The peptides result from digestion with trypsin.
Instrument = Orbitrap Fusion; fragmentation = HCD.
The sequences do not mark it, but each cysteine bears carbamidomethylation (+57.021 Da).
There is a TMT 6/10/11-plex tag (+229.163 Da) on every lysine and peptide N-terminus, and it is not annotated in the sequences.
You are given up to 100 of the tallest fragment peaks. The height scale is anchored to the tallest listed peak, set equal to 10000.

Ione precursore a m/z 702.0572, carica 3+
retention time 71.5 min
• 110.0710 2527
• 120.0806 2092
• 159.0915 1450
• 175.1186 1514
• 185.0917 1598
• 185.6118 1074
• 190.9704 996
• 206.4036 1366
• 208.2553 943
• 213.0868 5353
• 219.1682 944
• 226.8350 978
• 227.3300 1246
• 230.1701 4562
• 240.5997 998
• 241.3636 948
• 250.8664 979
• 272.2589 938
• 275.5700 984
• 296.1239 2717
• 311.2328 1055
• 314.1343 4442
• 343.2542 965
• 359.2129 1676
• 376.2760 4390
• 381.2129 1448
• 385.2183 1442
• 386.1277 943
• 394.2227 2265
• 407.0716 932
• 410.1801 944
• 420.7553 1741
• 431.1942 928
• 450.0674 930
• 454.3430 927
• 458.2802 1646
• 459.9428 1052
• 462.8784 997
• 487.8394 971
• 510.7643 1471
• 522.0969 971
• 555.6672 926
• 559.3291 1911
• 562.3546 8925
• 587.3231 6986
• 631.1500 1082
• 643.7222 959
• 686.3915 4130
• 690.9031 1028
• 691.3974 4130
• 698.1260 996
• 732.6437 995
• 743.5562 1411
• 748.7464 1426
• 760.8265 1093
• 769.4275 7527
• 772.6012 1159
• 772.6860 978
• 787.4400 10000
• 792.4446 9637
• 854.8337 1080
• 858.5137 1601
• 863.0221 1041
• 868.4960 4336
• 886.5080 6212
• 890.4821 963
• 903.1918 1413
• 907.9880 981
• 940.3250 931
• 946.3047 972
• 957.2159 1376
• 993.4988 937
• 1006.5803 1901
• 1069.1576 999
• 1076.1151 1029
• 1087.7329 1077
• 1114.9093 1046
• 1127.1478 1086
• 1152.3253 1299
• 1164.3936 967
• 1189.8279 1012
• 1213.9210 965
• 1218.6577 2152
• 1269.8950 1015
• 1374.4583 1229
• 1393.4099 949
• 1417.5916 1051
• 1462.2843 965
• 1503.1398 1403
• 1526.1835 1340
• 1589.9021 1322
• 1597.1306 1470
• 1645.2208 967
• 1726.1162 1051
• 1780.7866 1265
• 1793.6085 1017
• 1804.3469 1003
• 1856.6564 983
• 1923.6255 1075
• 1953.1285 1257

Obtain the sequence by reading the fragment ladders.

Precursor: m/z 702.0572; charge: 3+; neutral mass: 2103.150 Da.

y series, read from the C-terminus, beginning at water plus a proton (19.018):
y1 376.2760: +357.2582 = K(+229.16)
y2 562.3546: +186.0786 = W
y3 691.3974: +129.0428 = E
y4 792.4446: +101.0472 = T
y6 1006.5803: +214.1357 = possibly L/I + T (order not shown)
y8 1218.6577: +212.0774 = possibly D + P (order not shown)
What remains between the final y ion and the whole peptide (MH+)? 885.50 = a stretch that the mass alone does not identify

b series | from N-terminus | start H+ (1.007):
b1 359.2129: +358.2056 = E with the terminal +229.16
b2 458.2802: +99.0673 = V
b3 587.3231: +129.0429 = E
b4 686.3915: +99.0684 = V
b5 787.4400: +101.0485 = T
b6 886.5080: +99.0680 = V

So far the sequence reads EVEVTV(212.0774 Da)(214.1357 Da)TEWK, with masses in place of the unread parts.

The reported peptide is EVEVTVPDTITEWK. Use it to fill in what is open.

PD accounts for the 212.0774 gap (calc. 212.080).
TI accounts for the 214.1357 gap (calc. 214.132).
Its calculated mass is 2103.151 Da, and the precursor gives 2103.150.

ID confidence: 99%
Peaks accounted for:
- b5+, 787.4400
- y4+, 792.4446
- y2+, 562.3546
- b5-H2O+, 769.4275
- b3+, 587.3231
- b6+, 886.5080
- int(PD), 213.0868
- intact tag, 230.1701
- int(PDT), 314.1343
- y1+, 376.2760
- b6-H2O+, 868.4960
- b4+, 686.3915
- y3+, 691.3974
- int(PDT-H2O), 296.1239
- y8+, 1218.6577
- a3+, 559.3291
- y6+, 1006.5803
- b1+, 359.2129
- b2+, 458.2802
- a6+, 858.5137
- int(PD-CO), 185.0917
- imm W, 159.0915